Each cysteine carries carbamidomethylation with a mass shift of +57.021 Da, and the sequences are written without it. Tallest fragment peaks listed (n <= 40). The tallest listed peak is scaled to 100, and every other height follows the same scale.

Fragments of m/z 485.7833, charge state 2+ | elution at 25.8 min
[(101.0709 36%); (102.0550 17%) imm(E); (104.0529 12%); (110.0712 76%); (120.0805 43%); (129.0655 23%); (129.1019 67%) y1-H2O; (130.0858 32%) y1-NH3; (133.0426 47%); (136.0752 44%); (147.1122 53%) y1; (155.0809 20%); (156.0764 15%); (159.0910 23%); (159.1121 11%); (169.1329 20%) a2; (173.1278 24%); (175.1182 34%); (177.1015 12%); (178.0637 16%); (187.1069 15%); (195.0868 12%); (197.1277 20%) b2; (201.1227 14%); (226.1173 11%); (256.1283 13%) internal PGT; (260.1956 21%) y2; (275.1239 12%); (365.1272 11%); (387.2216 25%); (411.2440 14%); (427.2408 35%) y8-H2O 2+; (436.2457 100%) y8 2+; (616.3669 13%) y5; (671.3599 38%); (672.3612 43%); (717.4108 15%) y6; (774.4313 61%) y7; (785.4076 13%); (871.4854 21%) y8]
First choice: VPGTLENIK
Certainty: 0.99
Alternative assignments: none found
Mods: none | Chemical formula: C43H75N11O14 | Mass error: +2.6 ppm | Share of listed intensity explained: 43% | Protein match: Prefoldin subunit 5-like isoform X1 (LOC116289090, A0A6P8HGW3) | Location: 73-81 | Neutral mass: 969.552 Da | Peptide ends: one end was not made by the enzyme

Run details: Species sampled: Actinia fragacea. Proteins were digested with trypsin. Spectra were acquired on Q Exactive HF.